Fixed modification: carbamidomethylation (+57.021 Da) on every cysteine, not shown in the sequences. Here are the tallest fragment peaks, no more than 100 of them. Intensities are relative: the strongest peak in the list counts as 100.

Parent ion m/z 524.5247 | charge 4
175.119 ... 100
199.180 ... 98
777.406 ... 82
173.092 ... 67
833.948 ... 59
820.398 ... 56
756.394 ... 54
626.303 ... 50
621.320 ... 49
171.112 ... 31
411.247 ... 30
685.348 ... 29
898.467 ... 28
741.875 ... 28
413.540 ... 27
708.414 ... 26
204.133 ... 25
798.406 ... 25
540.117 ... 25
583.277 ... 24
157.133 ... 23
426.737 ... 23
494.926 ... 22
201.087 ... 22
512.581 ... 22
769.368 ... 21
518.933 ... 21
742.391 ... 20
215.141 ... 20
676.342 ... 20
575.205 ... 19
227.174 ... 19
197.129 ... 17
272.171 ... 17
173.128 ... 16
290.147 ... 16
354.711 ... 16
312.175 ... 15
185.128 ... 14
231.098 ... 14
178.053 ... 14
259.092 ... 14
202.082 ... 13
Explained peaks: 171.112 -> b(2), 175.119 -> y(1), 494.926 -> y(12)^3+, 676.342 -> y(11)-18^2+, 685.348 -> y(11)^2+, 777.406 -> y(13)^2+, 833.948 -> y(14)^2+, 898.467 -> y(15)^2+
Match: VAEELALEQAKKESEHQR (fairly confident, 90%)
Modified residues: none
Monoisotopic mass: 2094.0705 Da
Cleavages seen: 7 of 17
Source protein: MICOS complex subunit Mic19 (Chchd3, Q9CRB9)
Protein's organism: Mus musculus
Neutral mass: 2094.070 Da
Order not fixed by the main ion series: V1-A2, E8-Q17

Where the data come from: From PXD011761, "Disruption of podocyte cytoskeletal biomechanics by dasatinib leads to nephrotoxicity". The sample analysed here came from Mus musculus. Peptides were produced with trypsin as the protease. The measurements were made on Q Exactive.